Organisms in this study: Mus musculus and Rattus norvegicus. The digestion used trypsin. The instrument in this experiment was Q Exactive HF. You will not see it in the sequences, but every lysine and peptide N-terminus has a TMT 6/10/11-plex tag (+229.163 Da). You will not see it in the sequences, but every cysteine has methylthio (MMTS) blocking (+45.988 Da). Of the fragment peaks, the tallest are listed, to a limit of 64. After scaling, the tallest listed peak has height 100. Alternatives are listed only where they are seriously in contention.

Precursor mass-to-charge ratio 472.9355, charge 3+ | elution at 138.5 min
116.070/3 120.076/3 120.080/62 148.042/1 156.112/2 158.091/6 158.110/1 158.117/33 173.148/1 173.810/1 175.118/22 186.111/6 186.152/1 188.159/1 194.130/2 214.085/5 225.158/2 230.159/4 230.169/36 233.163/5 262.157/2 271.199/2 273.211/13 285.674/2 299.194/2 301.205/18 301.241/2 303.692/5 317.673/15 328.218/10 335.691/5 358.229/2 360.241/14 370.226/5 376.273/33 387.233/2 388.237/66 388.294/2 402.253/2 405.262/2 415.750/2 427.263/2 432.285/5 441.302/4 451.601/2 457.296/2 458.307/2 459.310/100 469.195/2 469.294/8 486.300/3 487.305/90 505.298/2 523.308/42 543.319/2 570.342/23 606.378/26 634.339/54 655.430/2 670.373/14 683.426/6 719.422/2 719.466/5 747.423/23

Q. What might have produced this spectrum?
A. ASVM(+15.99)LFM(+15.99)K (confident)

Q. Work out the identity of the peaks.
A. y1 +K at 376.273, y2 +M(+15.99) at 523.308, y2^2 at 262.157, y3 +F at 670.373, y3^2 at 335.691, b1 +A at 301.205, b2 +S at 388.237, b3 +V at 487.305, b4 +M(+15.99) at 634.339, b5 +L at 747.423, y2-H2O at 505.298, y2-CH4SO^2 at 230.159, y3-CH4SO at 606.378, y3-CH4SO^2 at 303.692, y4-CH4SO at 719.466, b2-H2O at 370.226, b3-H2O at 469.294, b4-CH4SO at 570.342, b5-CH4SO at 683.426, a1 at 273.211, a2 at 360.241, a3 at 459.310, a5 at 719.422, prec-CH4SO^3 at 451.601, Imm-F at 120.080, tag ion at 230.169

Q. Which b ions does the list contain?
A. b1, b2, b3, b4 and b5.

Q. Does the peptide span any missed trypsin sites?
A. Missed cleavages: none.